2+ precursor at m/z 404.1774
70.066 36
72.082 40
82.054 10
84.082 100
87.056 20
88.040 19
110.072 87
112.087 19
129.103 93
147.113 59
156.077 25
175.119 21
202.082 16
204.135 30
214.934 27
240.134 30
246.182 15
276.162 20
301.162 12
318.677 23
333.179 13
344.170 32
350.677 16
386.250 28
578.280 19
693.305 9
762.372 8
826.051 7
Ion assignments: y_1 = 147.11, y_2 = 204.14, y_3 = 333.18, y_6 = 578.28, y_7 = 693.31, y_1-18 = 129.10, a_1 = 87.06, a_2 = 202.08, K-17 immonium = 84.08, D immonium = 88.04
Shortlist:
#1 NDGSTEGK (prob. 99%)
Elemental formula: C30H50N10O16; Theoretical neutral mass: 806.3406 Da; Mass error: -0.5 ppm; Bond coverage: 5 of 7; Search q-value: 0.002; Organism: Mus musculus; Stretches of unproven order: G3-T5

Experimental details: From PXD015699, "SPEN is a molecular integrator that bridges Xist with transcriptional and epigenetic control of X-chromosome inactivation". Source species: Mus musculus. Sample conditions: material: nuclear extract; extract: GFP-trap immunoprecipitate. Proteins were subjected to digestion with trypsin. Spectra from Q Exactive HF-X, fragmentation method HCD.